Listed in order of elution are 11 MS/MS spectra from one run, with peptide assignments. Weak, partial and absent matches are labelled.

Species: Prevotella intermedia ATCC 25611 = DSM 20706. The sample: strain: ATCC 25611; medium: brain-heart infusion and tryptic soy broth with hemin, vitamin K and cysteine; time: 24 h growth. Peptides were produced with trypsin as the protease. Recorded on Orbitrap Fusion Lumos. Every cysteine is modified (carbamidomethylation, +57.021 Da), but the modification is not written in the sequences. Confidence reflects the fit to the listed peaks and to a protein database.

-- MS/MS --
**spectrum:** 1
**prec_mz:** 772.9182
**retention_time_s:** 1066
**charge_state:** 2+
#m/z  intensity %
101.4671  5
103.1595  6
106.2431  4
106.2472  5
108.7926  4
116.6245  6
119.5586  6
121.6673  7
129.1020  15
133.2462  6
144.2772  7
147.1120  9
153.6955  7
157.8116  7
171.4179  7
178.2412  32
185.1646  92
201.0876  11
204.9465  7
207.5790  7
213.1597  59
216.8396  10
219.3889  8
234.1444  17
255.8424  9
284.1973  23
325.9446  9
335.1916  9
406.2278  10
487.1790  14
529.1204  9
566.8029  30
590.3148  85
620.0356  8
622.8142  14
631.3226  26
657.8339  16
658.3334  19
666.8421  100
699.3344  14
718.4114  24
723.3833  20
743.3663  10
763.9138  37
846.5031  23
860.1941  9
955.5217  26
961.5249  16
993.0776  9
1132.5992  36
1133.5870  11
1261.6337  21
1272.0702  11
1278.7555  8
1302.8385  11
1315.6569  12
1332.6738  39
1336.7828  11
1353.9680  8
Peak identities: 147.1120 -> y1, 234.1444 -> y2, 335.1916 -> y3, 406.2278 -> y4, 590.3148 -> y6, 718.4114 -> y7, 846.5031 -> y8, 961.5249 -> y9, 1132.5992 -> y11, 566.8029 -> y11++, 1261.6337 -> y12, 631.3226 -> y12++, 1332.6738 -> y13, 666.8421 -> y13++, 723.3833 -> y14++, 213.1597 -> b2, 284.1973 -> b3, 699.3344 -> b7, 955.5217 -> b9, 129.1020 -> y1-H2O, 622.8142 -> y12-NH3++, 1315.6569 -> y13-NH3, 657.8339 -> y13-H2O++, 658.3334 -> y13-NH3++, 185.1646 -> a2, 763.9138 -> p-H2O++, 201.0876 -> int AE
Matches:
1. VIAEGNDKKPSATSK	0.99
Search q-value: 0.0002; Observed mass: 1543.822 Da

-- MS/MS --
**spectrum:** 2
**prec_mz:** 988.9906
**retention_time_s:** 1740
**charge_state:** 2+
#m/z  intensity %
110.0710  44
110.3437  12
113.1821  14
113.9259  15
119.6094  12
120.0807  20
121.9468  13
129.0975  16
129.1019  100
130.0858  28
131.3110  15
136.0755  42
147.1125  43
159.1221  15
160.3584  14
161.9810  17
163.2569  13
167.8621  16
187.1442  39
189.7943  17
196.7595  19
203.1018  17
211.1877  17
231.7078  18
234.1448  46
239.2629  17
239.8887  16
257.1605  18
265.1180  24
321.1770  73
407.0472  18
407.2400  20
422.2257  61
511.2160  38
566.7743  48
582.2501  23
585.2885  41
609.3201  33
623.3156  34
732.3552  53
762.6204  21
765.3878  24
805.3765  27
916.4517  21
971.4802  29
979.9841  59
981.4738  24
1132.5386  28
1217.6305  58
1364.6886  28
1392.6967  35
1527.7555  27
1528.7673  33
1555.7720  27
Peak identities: no assignments
Matches: unknown
Observed mass: 1975.967 Da

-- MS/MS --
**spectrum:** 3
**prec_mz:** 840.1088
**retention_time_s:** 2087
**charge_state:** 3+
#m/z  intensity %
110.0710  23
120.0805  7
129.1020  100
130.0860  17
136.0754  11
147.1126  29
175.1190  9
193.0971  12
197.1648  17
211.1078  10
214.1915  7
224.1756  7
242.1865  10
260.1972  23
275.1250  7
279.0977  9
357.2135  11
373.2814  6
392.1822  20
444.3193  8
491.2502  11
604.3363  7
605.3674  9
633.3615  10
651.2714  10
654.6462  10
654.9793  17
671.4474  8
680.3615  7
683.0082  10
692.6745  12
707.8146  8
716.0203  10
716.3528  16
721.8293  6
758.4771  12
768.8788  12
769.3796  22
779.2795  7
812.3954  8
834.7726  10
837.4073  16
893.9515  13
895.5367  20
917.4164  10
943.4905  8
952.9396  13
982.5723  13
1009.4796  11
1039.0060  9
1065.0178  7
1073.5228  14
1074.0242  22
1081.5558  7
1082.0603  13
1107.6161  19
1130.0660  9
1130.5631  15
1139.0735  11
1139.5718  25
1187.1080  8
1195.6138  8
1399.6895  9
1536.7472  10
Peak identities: 147.1126 -> y1, 260.1972 -> y2, 373.2814 -> y3, 444.3193 -> y4, 671.4474 -> y7, 758.4771 -> y8, 895.5367 -> y9, 1107.6161 -> y11, 1399.6895 -> y13, 1536.7472 -> y14, 768.8788 -> y14++, 837.4073 -> y15++, 893.9515 -> y16++, 943.4905 -> y17++, 1081.5558 -> y19++, 1139.0735 -> y20++, 1195.6138 -> y21++, 242.1865 -> b2, 357.2135 -> b3, 633.3615 -> b5, 982.5723 -> b8, 812.3954 -> b13++, 1073.5228 -> b19++, 1130.0660 -> b20++, 129.1020 -> y1-H2O, 130.0860 -> y1-NH3, 1130.5631 -> y20-NH3++, 1187.1080 -> y21-NH3++, 224.1756 -> b2-H2O, 1065.0178 -> b19-NH3++, 214.1915 -> a2, 605.3674 -> a5, 275.1250 -> int HH, 279.0977 -> int DY, 392.1822 -> int IDY, 491.2502 -> int DYLV, 110.0710 -> immonium H, 136.0754 -> immonium Y, 769.3796 -> y14++ isotope, 1074.0242 -> b19++ isotope, 1082.0603 -> y19++ isotope, 1139.5718 -> y20++ isotope
Matches:
1. KIDYLVIHHM(diox)EPDHSGGLALLK	0.90
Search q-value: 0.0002; Observed mass: 2517.305 Da

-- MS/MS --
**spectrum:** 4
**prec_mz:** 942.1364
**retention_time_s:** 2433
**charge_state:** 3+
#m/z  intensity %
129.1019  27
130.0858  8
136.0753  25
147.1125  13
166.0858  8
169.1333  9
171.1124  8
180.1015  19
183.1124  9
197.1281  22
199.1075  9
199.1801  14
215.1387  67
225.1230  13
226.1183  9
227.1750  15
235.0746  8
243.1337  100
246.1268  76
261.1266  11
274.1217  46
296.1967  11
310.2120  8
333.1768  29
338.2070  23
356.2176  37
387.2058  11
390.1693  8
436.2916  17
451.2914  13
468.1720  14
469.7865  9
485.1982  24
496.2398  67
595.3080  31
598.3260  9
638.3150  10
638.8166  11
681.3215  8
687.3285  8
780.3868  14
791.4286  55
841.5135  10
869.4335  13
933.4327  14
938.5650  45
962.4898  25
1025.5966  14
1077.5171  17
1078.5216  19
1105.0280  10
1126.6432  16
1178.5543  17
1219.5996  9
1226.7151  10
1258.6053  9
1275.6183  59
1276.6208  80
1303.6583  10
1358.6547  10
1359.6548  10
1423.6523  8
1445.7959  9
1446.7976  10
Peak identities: 147.1125 -> y1, 841.5135 -> y8, 938.5650 -> y9, 469.7865 -> y9++, 1025.5966 -> y10, 1126.6432 -> y11, 1445.7959 -> y14, 274.1217 -> b2, 387.2058 -> b3, 129.1019 -> y1-H2O, 130.0858 -> y1-NH3, 246.1268 -> a2, 436.2916 -> int PPLK, 136.0753 -> immonium Y, 1446.7976 -> y14 isotope
Matches:
1. CLIGYSNNQEAQGYVTSPPLKLEGGK via the M+1 peak	0.70
2. CLIGYSNN(deam)QEAQGYVTSPPLKLEGGK	0.05
3. CLIGYSN(deam)NQEAQGYVTSPPLKLEGGK	0.05
Observed mass: 2823.387 Da (M+1 peak)

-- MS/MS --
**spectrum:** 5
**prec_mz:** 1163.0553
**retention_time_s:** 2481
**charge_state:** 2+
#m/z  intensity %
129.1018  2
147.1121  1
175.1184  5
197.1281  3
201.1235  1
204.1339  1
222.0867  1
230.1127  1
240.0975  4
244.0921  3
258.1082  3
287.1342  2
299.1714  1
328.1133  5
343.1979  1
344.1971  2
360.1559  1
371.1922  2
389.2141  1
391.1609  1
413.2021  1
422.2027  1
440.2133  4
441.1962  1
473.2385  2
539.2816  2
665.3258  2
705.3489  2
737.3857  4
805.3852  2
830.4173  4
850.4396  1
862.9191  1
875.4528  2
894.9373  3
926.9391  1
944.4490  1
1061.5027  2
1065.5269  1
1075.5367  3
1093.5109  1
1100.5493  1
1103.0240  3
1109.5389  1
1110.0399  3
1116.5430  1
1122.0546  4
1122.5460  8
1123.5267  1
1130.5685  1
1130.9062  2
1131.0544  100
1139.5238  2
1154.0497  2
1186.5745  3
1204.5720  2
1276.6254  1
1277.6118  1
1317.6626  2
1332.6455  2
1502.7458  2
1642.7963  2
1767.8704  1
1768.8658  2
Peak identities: 175.1184 -> y1, 705.3489 -> y6, 1139.5238 -> y10, 926.9391 -> y16++, 1093.5109 -> y19++, 197.1281 -> b2, 344.1971 -> b3, 473.2385 -> b4, 944.4490 -> b8, 1186.5745 -> b10, 287.1342 -> y2-NH3, 1075.5367 -> y10-CH4SO, 1204.5720 -> y11-CH4SO, 1317.6626 -> y12-CH4SO, 894.9373 -> y16-CH4SO++, 1061.5027 -> y19-CH4SO++, 1131.0544 -> p-CH4SO++, 1154.0497 -> p-H2O++
Matches:
1. (+26)-LGFEEGERIESSM(ox)ISNSIER	0.40
Observed mass: 2324.096 Da

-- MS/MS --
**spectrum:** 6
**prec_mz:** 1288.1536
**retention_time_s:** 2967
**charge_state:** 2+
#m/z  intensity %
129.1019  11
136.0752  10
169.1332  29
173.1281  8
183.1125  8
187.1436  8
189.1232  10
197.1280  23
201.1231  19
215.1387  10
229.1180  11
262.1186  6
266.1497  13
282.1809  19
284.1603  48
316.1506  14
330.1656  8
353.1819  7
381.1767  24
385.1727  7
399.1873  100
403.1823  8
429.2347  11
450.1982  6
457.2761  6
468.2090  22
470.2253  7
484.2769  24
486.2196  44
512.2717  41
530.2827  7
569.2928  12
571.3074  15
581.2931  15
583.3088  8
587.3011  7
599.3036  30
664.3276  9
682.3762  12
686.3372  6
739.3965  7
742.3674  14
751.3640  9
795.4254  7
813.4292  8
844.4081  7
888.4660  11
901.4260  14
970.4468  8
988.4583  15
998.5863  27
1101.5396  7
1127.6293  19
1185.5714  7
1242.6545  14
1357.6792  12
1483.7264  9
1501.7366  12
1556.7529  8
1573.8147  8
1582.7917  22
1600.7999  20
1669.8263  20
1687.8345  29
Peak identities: 189.1232 -> y2, 888.4660 -> y9, 201.1231 -> b2, 429.2347 -> b4, 530.2827 -> b5, 587.3011 -> b6, 998.5863 -> b10, 1127.6293 -> b11, 1242.6545 -> b12, 1357.6792 -> b13, 1501.7366 -> b15, 751.3640 -> b15++, 1600.7999 -> b16, 1687.8345 -> b17, 183.1125 -> b2-H2O, 282.1809 -> b3-H2O, 512.2717 -> b5-H2O, 569.2928 -> b6-H2O, 682.3762 -> b7-H2O, 739.3965 -> b8-H2O, 1483.7264 -> b15-H2O, 742.3674 -> b15-H2O++, 1582.7917 -> b16-H2O, 1669.8263 -> b17-H2O, 1185.5714 -> b24-NH3++, 173.1281 -> a2, 169.1332 -> int PV-CO, 187.1436 -> int TL-CO, 197.1280 -> int PV, 215.1387 -> int TL, 229.1180 -> int VE, 266.1497 -> int VSP-H2O, 284.1603 -> int VSP, 316.1506 -> int SDI, 330.1656 -> int TVE, 399.1873 -> int PVSD, 403.1823 -> int SDIS, 599.3036 -> int PVSDIS
Matches:
1. VTVETGLGKIEDDGSVSPVSDISTLG	0.90
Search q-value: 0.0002; Observed mass: 2574.293 Da

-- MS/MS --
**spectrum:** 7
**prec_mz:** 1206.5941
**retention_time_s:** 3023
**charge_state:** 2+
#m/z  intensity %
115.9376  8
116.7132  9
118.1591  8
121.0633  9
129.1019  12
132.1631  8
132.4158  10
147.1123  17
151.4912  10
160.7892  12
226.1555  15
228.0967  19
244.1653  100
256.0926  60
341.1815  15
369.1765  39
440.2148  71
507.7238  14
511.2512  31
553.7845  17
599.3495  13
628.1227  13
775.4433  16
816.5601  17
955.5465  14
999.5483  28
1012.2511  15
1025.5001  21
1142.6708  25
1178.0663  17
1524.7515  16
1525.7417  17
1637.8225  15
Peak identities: 147.1123 -> y1, 244.1653 -> y2, 599.3495 -> y6, 999.5483 -> y10, 1524.7515 -> y14, 1637.8225 -> y15, 256.0926 -> b2, 369.1765 -> b3, 440.2148 -> b4, 511.2512 -> b5, 1025.5001 -> b9, 129.1019 -> y1-H2O, 226.1555 -> y2-H2O, 228.0967 -> a2, 341.1815 -> a3, 1525.7417 -> y14 isotope
Matches:
1. (+26)-DNIAAYTLHLCDGELTQGGLPK	0.90
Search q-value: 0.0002; Observed mass: 2411.174 Da

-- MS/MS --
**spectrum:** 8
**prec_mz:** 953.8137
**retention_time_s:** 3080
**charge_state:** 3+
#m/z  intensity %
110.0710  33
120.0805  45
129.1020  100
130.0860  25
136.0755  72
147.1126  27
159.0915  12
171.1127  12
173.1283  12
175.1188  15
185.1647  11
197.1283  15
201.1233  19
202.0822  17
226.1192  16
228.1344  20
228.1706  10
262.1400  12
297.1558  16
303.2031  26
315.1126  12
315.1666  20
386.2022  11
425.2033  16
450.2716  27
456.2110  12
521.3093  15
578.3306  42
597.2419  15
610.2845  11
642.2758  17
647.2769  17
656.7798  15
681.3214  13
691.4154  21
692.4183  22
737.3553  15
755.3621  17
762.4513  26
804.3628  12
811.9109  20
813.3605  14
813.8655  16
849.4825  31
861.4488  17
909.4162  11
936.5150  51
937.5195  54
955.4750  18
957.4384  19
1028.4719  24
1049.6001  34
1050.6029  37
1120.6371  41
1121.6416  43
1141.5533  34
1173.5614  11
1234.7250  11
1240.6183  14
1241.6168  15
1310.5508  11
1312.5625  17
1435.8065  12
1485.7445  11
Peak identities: 147.1126 -> y1, 303.2031 -> y3, 450.2716 -> y4, 521.3093 -> y5, 578.3306 -> y6, 691.4154 -> y7, 762.4513 -> y8, 849.4825 -> y9, 936.5150 -> y10, 1049.6001 -> y11, 1120.6371 -> y12, 228.1706 -> b2, 129.1020 -> y1-H2O, 130.0860 -> y1-NH3, 297.1558 -> int INS-H2O, 315.1666 -> int INS, 386.2022 -> int NSLA, 120.0805 -> immonium F, 692.4183 -> y7 isotope, 937.5195 -> y10 isotope, 1050.6029 -> y11 isotope, 1121.6416 -> y12 isotope
Matches:
1. VKGDQMGMCATMINSLALSSALGAFGVK via the M+2 peak	0.85
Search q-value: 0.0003; Observed mass: 2858.419 Da (M+2 peak)

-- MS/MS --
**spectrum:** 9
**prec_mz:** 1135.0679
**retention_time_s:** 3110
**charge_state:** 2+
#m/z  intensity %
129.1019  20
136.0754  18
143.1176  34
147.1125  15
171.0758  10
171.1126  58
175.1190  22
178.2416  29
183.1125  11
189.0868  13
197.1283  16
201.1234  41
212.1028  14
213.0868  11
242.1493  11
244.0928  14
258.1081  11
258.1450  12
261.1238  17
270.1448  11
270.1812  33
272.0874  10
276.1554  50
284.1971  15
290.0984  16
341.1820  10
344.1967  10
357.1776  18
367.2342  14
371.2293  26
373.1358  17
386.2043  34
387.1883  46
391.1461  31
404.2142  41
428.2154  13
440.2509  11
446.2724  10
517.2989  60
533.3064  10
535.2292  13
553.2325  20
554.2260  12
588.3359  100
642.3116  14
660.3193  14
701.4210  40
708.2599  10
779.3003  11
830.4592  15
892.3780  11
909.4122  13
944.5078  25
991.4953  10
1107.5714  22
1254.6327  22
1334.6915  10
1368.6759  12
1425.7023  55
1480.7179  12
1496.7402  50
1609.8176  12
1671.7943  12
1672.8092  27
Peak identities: no assignments
Matches: no confident match
Observed mass: 2268.121 Da

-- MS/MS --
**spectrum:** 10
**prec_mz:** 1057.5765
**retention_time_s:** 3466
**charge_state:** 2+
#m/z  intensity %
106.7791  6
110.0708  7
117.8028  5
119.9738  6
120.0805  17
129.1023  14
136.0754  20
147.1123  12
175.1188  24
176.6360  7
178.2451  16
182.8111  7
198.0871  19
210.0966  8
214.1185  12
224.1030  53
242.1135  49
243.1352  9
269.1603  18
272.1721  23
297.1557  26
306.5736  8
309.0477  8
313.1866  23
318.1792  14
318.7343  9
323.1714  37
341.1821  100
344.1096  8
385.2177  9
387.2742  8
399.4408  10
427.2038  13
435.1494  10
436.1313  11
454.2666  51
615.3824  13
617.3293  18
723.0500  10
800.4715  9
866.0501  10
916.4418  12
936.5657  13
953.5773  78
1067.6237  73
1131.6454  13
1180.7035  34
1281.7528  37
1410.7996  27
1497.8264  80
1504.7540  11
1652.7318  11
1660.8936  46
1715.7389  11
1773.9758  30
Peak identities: 175.1188 -> y1, 387.2742 -> y3, 615.3824 -> y5, 953.5773 -> y8, 1067.6237 -> y9, 1180.7035 -> y10, 1281.7528 -> y11, 1410.7996 -> y12, 1497.8264 -> y13, 1660.8936 -> y14, 1773.9758 -> y15, 242.1135 -> b2, 341.1821 -> b3, 454.2666 -> b4, 617.3293 -> b5, 224.1030 -> b2-H2O, 323.1714 -> b3-H2O, 916.4418 -> b8-H2O, 214.1185 -> a2, 313.1866 -> a3, 136.0754 -> immonium Y
Matches:
1. (+26)-NTVLYSETINPQIVEVLR	0.85
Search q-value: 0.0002; Observed mass: 2113.138 Da

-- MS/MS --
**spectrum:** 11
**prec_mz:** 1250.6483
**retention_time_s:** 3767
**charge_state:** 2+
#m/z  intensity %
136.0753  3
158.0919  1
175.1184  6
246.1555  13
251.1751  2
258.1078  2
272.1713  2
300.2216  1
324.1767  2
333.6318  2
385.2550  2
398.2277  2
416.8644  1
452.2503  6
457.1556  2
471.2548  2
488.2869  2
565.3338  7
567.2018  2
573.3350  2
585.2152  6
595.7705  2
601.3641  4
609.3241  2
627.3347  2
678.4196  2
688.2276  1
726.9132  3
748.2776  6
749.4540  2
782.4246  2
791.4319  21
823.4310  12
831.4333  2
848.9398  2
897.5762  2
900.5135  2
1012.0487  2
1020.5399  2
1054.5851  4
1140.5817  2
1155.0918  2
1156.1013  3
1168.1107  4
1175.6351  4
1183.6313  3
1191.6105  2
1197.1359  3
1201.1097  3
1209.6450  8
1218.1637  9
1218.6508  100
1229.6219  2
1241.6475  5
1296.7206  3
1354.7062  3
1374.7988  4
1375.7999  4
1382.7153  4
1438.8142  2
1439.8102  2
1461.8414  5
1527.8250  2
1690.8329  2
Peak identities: 175.1184 -> y1, 246.1555 -> y2, 488.2869 -> y4, 601.3641 -> y5, 900.5135 -> y8, 823.4310 -> y14++, 398.2277 -> b3, 627.3347 -> b5, 1140.5817 -> b9, 1382.7153 -> b11, 158.0919 -> y1-NH3, 471.2548 -> y4-NH3, 1054.5851 -> y10-CH4SO, 1183.6313 -> y11-CH4SO, 1229.6219 -> y11-H2O, 1296.7206 -> y12-CH4SO, 791.4319 -> y14-CH4SO++, 251.1751 -> b2-H2O, 609.3241 -> b5-H2O, 1218.6508 -> p-CH4SO++, 1241.6475 -> p-H2O++
Matches:
1. (ac)-LLEQTLDERLEM(ox)AGIEIIEAR	0.85
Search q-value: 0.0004; Observed mass: 2499.282 Da